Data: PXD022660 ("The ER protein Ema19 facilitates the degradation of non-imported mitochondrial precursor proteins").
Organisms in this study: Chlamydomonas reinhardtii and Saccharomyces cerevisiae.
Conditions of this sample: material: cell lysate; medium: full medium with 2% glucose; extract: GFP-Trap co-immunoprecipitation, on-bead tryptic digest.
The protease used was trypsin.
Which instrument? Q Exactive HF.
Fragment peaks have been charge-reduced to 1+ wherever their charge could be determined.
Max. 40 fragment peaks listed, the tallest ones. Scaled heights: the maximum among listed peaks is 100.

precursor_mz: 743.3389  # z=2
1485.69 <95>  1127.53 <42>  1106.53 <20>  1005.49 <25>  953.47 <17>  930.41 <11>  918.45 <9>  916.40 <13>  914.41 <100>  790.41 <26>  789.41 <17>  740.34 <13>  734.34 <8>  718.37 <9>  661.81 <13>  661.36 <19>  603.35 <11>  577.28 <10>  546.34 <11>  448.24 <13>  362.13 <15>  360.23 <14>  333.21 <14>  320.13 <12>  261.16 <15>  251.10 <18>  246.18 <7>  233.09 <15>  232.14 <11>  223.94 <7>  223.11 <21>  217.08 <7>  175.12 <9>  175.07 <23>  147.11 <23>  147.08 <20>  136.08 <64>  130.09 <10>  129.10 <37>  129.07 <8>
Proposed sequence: YSETSEADKDVNK [secure]
Modifications: none; Formula: C61H96N16O27; Calculated mass: 1484.6631 Da; Mass error: +0.1 ppm; Intensity explained: 41%; Backbone bonds with an ion: 11 of 12; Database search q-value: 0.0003; Protein: Pescadillo homolog (NOP7, P53261); Location: 525-537; Taxon: Saccharomyces cerevisiae; Precursor neutral mass: 1484.663 Da; Stretches of unproven order: K9-D10
What each peak is: 147.11 y1+ | 261.16 y2+ | 360.23 y3+ | 603.35 y5+ | 718.37 y6+ | 789.41 y7+ | 918.45 y8+ | 1005.49 y9+ | 1106.53 y10+ | 661.81 y12++ | 251.10 b2+ | 129.10 y1-H2O+ | 130.09 y1-NH3+ | 233.09 b2-H2O+ | 362.13 b3-H2O+ | 223.11 a2+ | 734.34 parent-H2O++ | 136.08 imm. Y